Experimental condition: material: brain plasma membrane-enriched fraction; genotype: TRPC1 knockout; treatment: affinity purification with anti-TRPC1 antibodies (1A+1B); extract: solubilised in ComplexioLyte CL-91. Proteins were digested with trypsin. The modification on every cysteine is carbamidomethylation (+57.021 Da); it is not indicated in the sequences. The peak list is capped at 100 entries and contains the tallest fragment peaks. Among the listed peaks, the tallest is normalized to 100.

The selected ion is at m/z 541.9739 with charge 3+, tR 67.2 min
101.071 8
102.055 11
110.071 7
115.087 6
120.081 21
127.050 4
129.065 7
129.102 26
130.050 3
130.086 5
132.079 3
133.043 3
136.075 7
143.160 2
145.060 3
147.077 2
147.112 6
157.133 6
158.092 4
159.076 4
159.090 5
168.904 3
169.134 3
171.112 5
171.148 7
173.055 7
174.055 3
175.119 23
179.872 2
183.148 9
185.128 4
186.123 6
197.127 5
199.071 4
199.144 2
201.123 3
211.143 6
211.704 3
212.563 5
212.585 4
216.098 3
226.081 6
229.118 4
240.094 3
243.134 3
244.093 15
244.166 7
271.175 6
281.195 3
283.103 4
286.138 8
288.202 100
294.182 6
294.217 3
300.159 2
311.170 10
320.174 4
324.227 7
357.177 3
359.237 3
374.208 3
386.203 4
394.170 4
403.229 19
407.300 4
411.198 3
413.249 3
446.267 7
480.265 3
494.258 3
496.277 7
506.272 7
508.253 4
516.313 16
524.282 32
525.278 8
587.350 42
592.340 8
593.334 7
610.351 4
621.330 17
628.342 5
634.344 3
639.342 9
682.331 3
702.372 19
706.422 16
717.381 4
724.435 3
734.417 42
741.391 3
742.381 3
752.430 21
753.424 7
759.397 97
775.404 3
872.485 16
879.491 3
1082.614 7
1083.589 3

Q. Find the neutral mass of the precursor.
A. The expression (m/z − 1.00728) × 3 evaluates to 1622.900 Da.

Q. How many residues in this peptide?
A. The peptide has 15 residues.

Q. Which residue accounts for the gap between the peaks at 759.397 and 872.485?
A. Taking the difference yields 113.088, in agreement with leucine or isoleucine (L/I), residue mass 113.084.

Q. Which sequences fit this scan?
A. ENGKLPLIGDAIDLR
Estimated confidence: 99%

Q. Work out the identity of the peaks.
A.
* 102.055 = a1
* 145.060 = int. GD-CO
* 157.133 = int. AI-CO
* 158.092 = y1-NH3
* 171.112 = int. IG
* 173.055 = int. GD
* 175.119 = y1
* 183.148 = int. LP-CO
* 185.128 = int. AI
* 186.123 = int. GK
* 201.123 = int. ID-CO
* 211.143 = int. LP
* 216.098 = a2
* 226.081 = b2-H2O
* 229.118 = int. ID
* 244.093 = b2
* 271.175 = y2-NH3
* 283.103 = b3-H2O
* 286.138 = int. IGD
* 288.202 = y2
* 294.182 = y5^2
* 300.159 = int. DAI
* 311.170 = b6-H2O^2
* 320.174 = b6^2
* 324.227 = int. LPL
* 357.177 = int. IGDA
* 386.203 = y3-NH3
* 403.229 = y3
* 411.198 = b4-H2O
* 413.249 = int. NGKL
* 496.277 = int. PLIGD
* 516.313 = y4
* 524.282 = b5-H2O
* 525.278 = b5-H2O+i
* 587.350 = y5
* 621.330 = b6-H2O
* 639.342 = b6
* 702.372 = y6
* 724.435 = a7
* 734.417 = b7-H2O
* 741.391 = y7-H2O
* 752.430 = b7
* 753.424 = b7+i
* 759.397 = y7
* 872.485 = y8
* 1082.614 = y10

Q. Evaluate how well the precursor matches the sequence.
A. Compared with the calculated m/z (541.9737), the error amounts to +0.4 ppm.

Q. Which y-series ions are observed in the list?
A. y1, y2, y3, y4, y5, y6, y7, y8 and y10.

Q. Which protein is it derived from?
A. Protein piccolo (Pclo, Q9QYX7, Mus musculus), residues 2645 to 2659 (shared; other genes: 1).